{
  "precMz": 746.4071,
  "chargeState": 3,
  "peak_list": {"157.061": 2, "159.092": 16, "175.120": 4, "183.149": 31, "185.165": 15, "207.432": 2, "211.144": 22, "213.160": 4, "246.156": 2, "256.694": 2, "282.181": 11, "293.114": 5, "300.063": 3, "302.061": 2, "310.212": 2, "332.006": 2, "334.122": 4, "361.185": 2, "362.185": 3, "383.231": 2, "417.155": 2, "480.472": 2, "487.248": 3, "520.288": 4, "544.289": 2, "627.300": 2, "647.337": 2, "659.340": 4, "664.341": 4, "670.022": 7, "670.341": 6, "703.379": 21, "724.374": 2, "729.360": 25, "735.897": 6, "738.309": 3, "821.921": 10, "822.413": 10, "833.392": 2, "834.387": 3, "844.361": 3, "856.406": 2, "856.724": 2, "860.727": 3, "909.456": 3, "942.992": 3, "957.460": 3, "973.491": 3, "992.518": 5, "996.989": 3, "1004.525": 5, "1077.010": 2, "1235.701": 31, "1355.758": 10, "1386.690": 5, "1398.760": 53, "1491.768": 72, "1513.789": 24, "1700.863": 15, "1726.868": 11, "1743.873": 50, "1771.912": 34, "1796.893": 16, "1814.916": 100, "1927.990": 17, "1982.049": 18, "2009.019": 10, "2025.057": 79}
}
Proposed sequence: no peptide assigned

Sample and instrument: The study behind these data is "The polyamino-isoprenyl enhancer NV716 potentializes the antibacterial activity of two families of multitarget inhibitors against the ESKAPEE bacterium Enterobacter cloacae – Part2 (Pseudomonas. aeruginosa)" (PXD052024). The material is from Pseudomonas aeruginosa BWHPSA046. The sample: strain: PAO1; material: total cell lysate; extract: streptavidin enrichment of desthiobiotin-clicked proteins. Protease for the digest: trypsin. The instrument in this experiment was Q Exactive Plus. These are deconvoluted peaks, so an ion of higher charge, the precursor included, can appear at its 1+ m/z.